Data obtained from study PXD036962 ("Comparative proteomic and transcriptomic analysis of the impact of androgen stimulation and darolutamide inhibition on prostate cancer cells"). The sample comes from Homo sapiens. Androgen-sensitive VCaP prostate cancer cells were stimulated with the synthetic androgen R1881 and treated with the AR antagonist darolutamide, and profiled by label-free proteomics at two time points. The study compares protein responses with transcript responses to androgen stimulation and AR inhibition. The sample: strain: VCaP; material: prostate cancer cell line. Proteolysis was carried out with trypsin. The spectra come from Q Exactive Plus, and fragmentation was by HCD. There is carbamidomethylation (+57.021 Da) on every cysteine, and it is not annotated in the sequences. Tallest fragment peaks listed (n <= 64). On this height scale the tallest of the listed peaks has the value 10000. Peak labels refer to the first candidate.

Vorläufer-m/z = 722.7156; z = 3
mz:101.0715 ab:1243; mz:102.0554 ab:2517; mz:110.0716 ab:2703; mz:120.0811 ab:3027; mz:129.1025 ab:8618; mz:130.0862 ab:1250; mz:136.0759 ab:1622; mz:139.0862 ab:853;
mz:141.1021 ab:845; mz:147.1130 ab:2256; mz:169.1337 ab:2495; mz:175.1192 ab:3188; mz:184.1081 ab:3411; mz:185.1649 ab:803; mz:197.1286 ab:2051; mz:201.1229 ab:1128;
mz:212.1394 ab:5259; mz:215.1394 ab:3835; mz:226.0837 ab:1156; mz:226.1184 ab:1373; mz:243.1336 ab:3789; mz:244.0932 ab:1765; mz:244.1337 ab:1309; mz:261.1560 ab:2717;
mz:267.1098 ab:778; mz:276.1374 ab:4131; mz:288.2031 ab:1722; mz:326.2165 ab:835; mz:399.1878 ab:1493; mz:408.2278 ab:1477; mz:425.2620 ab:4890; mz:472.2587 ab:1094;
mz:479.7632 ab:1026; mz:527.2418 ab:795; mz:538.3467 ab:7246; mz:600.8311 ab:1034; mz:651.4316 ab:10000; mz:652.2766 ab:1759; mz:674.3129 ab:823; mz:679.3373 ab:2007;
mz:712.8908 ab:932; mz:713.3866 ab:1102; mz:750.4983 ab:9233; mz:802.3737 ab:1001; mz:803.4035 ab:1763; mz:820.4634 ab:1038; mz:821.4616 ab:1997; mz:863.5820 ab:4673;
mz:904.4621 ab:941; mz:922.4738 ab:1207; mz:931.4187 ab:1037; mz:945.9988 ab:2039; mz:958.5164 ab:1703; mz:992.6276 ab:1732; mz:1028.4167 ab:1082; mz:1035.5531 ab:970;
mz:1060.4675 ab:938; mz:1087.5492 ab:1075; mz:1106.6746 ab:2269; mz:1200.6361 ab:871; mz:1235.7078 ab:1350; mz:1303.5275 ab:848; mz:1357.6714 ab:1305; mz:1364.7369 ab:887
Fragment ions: 175.1192 y1 +R; 288.2031 y2 +L; 425.2620 y3 +H; 538.3467 y4 +L; 651.4316 y5 +I; 326.2165 y5++; 750.4983 y6 +V; 863.5820 y7 +L; 992.6276 y8 +E; 1106.6746 y9 +N; 1235.7078 y10 +E; 945.9988 y16++; 276.1374 b2 +M(ox)K; 472.2587 b4 +PV; 674.3129 b6 +SD; 802.3737 b7 +Q; 931.4187 b8 +E; 1060.4675 b9 +E; 652.2766 b11++ +NE; 212.1394 b2-CH4SO; 169.1337 internal PV-CO; 197.1286 internal PV; 215.1394 internal EL-CO; 243.1336 internal EL; 244.0932 internal DQ; 399.1878 internal PVSD; 527.2418 internal PVSDQ; 101.0715 immonium Q; 102.0554 immonium E; 110.0716 immonium H
Proposed sequence: M(ox)KPVSDQEENELVILHLR
P(correct): 0.99
Molecular formula: C93H156N26O31S | Error: +4.6 ppm | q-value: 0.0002 | Protein: TBC1 domain family member 4 (TBC1D4, O60343) | Location: 502-519 | Taxon: Homo sapiens | Observed mass: 2165.125 Da